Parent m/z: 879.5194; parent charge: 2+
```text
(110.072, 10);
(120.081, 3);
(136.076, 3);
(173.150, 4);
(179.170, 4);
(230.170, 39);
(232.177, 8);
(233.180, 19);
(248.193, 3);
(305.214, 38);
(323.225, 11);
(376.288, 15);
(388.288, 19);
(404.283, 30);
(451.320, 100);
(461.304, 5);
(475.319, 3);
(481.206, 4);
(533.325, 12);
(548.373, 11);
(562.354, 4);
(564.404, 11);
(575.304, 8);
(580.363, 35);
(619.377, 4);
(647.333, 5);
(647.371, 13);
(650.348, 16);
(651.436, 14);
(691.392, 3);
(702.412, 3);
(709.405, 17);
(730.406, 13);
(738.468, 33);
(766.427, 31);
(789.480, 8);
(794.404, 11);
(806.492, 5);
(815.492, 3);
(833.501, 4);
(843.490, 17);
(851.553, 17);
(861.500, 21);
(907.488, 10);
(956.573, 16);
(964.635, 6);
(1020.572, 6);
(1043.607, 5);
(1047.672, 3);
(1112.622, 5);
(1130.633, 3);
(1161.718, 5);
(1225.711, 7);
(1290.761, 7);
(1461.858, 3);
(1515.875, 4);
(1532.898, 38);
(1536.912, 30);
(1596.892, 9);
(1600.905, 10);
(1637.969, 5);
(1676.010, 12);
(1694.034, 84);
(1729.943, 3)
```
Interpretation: [+304.2071]-VENM[+15.9949]IISSIK[+304.2071] (99%)
Modifications: a TMTpro tag on the N-terminus, oxidation on M4 and a TMTpro tag on K10 | Chemical formula: C65[13C]14H138N14[15N]4O23S | Calculated mass: 1757.0254 Da | Share of listed intensity explained: 43% | From protein: Inositol-1-monophosphatase (IMPA1, A0A9F3VZI4) | Species: Python bivittatus | Observed mass: 1757.024 Da
Matched peaks: 451.320 y(1) | 305.214 cleaved tag | 738.468 y(4) | 404.283 b(1) | 843.490 b(5)-CH4SO | 851.553 y(5) | 956.573 b(6)-CH4SO | 376.288 a(1) | 651.436 y(3) | 647.371 b(3) | 730.406 b(4)-CH4SO | 533.325 b(2) | 564.404 y(2) | 794.404 b(4) | 907.488 b(5) | 1225.711 y(8) | 1290.761 y(9)-CH4SO | 1020.572 b(6) | 964.635 y(6) | 1161.718 y(8)-CH4SO | 1043.607 b(7)-CH4SO | 619.377 a(3) | 1130.633 b(8)-CH4SO | 1047.672 y(7)-CH4SO

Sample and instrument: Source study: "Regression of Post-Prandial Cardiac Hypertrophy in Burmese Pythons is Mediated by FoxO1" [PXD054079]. The sample originates from Python bivittatus. Proteins were proteolysed with trypsin. The mass spectrometer used for acquisition was Q Exactive HF-X. The software merged each recognised isotope cluster into one peak at charge 1.